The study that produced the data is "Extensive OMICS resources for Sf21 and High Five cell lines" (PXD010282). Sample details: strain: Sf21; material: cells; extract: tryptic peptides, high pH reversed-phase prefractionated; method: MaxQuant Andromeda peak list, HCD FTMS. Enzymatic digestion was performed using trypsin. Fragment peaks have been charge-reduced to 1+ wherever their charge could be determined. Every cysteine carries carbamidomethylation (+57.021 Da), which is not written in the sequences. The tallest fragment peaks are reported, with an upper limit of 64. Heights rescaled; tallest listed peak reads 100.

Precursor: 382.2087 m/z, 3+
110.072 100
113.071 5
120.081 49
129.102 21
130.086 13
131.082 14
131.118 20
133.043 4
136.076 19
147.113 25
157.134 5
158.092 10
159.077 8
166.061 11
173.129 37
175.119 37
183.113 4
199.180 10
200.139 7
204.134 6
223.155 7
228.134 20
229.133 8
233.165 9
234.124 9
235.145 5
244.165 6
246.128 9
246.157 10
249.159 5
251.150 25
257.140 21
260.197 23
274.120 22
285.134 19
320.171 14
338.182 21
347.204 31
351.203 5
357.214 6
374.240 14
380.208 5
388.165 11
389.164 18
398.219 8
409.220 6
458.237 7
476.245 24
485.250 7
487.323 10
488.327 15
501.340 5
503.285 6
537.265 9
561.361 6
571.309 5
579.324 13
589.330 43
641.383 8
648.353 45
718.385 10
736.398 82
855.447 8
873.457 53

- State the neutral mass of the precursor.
  Evaluating 3 × (m/z − 1.00728) gives 1143.604 Da.

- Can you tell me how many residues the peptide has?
  Its length is 10 residues.

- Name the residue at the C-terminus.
  Residue: arginine (R).

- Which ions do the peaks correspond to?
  [(175.119, "y1"), (246.157, "y2"), (347.204, "y3"), (476.245, "y4"), (589.330, "y5"), (736.398, "y6"), (873.457, "y7"), (159.077, "b2"), (409.220, "b4"), (158.092, "y1-NH3"), (458.237, "y4-H2O"), (718.385, "y6-H2O"), (855.447, "y7-H2O"), (131.082, "a2"), (244.165, "a3"), (223.155, "LH-CO internal"), (251.150, "LH internal"), (257.140, "HF-CO internal"), (285.134, "HF internal"), (320.171, "SLH-H2O internal"), (338.182, "SLH internal"), (398.219, "LHF internal"), (485.250, "SLHF internal"), (110.072, "imm H"), (120.081, "imm F")]

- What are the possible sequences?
  ASLHFLETAR [99%]

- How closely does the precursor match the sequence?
  That is an error of +0.5 ppm, since the calculated m/z is 382.2085.

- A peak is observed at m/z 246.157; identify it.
  The peak at m/z 246.157 is y2: the last 2 residues (AR), charge 1+.

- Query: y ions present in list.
  y1, y2, y3, y4, y5, y6 and y7.

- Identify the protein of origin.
  SFRICE_000567 (SFRICE_000567, A0A2H1VMR4, Spodoptera frugiperda), residues 459 to 468; the same sequence is also encoded elsewhere (other genes: 1).